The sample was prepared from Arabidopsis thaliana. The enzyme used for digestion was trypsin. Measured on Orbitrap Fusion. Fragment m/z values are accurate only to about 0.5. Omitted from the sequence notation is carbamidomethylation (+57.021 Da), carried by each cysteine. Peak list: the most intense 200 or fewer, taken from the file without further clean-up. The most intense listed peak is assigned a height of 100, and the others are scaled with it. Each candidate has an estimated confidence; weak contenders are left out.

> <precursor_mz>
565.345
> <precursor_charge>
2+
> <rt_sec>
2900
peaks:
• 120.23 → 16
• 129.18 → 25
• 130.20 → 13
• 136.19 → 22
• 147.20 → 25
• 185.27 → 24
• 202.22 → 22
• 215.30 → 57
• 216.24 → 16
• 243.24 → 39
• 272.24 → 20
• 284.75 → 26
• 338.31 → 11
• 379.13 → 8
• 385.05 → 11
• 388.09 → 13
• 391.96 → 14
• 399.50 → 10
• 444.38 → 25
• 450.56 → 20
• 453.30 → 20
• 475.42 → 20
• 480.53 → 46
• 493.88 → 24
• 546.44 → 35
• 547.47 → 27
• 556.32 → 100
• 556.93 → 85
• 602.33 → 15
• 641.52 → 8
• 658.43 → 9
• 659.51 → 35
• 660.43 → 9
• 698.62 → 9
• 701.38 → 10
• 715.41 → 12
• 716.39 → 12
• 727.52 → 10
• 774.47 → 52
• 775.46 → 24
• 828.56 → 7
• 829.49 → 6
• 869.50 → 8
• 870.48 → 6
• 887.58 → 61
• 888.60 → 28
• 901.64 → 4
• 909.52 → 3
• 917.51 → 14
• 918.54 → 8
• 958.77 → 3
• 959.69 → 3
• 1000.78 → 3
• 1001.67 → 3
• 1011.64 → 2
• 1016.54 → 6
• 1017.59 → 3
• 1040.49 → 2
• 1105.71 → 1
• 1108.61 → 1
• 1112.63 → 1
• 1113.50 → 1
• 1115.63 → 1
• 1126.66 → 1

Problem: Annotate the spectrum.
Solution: 147.20 y1, 475.42 y4, 546.44 y5, 659.51 y6, 774.47 y7, 388.09 y7 2+, 887.58 y8, 444.38 y8 2+, 1000.78 y9, 243.24 b2, 129.18 y1-H2O, 641.52 y6-H2O, 338.31 b3-H2O, 453.30 b4-H2O, 215.30 a2, 556.32 parent-H2O 2+, 660.43 y6 isotope, 775.46 y7 isotope, 888.60 y8 isotope

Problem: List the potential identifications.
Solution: ELLDLASIKK
Confidence: 0.99

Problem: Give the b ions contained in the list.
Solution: b2.

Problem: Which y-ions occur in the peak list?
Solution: y1, y4, y5, y6, y7, y8 and y9.

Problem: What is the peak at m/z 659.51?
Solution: Peak m/z 659.51 -> y6: the last 6 residues (LASIKK), charge 1+.

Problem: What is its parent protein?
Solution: (thale cress) hypothetical protein (AT9943_LOCUS13494, A0A7G2EWY9), residues 356 to 365; the same sequence is also encoded elsewhere (other genes: 7).